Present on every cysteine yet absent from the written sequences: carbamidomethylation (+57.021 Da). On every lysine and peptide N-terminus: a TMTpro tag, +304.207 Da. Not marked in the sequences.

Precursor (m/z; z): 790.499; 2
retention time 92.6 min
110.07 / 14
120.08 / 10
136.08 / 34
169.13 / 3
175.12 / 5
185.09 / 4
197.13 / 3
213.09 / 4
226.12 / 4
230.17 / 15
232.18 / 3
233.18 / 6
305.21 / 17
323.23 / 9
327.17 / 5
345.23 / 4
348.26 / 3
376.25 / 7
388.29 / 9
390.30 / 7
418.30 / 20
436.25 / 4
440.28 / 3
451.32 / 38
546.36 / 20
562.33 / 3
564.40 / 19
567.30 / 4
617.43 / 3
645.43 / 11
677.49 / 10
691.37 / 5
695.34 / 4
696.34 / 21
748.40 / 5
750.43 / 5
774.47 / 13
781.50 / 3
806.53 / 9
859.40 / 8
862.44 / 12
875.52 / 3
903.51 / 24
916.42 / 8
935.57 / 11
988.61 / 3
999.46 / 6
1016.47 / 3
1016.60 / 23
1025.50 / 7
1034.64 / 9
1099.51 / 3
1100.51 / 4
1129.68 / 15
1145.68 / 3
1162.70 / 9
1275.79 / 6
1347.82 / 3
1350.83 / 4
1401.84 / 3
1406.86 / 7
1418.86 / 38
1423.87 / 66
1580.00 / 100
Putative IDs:
1. LQVEEILK (0.80)
2. LQVEELLK (0.15)
The I/L forms fit the peaks equally well.
Ion assignments (top candidate): 305.21 tag ion, 390.30 a1, 418.30 b1, 451.32 y1, 546.36 b2, 564.40 y2, 617.43 a3, 645.43 b3, 677.49 y3, 774.47 b4, 781.50 prec-H2O^2+, 806.53 y4, 875.52 a5, 903.51 b5, 935.57 y5, 988.61 a6, 1016.60 b6, 1034.64 y6, 1129.68 b7, 1145.68 y7-NH3, 1162.70 y7, 1580.00 prec

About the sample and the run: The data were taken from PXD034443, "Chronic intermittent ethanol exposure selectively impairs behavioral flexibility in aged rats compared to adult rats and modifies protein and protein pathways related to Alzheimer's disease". The sample analysed here came from Rattus norvegicus. The sample: material: hippocampus; time: young adult (8 weeks old at start); tmt mix: ethanol gavage and water gavage rats; fraction: 7. For digestion, trypsin was used. Measurements were performed with Q Exactive HF as the instrument.